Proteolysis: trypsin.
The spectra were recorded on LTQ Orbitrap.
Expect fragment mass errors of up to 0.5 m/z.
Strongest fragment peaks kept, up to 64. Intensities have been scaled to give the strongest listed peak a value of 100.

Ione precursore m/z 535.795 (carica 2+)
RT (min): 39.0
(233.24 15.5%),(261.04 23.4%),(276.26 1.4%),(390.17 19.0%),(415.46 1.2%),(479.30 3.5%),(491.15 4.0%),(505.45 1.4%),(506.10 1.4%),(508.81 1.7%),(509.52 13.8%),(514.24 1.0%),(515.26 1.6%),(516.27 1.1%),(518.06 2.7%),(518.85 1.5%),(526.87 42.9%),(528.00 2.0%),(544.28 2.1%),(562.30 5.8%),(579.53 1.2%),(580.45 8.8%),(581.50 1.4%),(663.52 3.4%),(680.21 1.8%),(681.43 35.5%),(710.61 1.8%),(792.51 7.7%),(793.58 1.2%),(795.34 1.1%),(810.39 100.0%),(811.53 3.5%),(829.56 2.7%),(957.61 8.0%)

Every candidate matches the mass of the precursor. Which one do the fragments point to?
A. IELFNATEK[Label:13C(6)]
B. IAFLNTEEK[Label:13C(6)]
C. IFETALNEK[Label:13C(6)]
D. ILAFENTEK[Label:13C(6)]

Answer: C (IFETALNEK[Label:13C(6)]). Matches (b and y ions) = 2 for A, 2 for B, 10 for C and 2 for D.

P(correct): 0.99
Peaks accounted for: 233.24 (a2); 261.04 (b2); 390.17 (b3); 479.30 (y8 2+); 509.52 (y4); 526.87 (prec-H2O 2+); 544.28 (b5-H2O); 580.45 (y5); 581.50 (y5 isotope); 663.52 (y6-H2O); 681.43 (y6); 792.51 (y7-H2O); 793.58 (y7-H2O isotope); 810.39 (y7); 811.53 (y7 isotope); 957.61 (y8)